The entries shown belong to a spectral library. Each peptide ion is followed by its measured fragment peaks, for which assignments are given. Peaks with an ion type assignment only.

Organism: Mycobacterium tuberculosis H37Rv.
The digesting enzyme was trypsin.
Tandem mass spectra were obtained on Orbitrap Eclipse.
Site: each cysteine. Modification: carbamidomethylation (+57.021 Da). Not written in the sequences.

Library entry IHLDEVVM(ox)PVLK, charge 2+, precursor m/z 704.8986
#1 110.071 324 (imm. H)
#2 129.102 145 (y1-H2O)
#3 169.134 183 (int. PV-CO)
#4 197.128 111 (int. PV)
#5 223.156 239 (a2)
#6 251.150 999 (b2)
#7 260.197 138 (y2)
#8 364.235 277 (b3)
#9 456.319 414 (y4)
#10 457.254 346 (y8-NH3++)
#11 608.309 91 (b5)
#12 616.358 168 (y11-CH4SO++)
#13 648.357 369 (y11++)
#14 707.375 115 (b6)
#15 806.444 116 (b7)
#16 953.478 136 (b8)
#17 1045.559 317 (y9)
#18 1094.645 510 (y10-CH4SO)
#19 1158.644 481 (y10)
Conf.: 0.99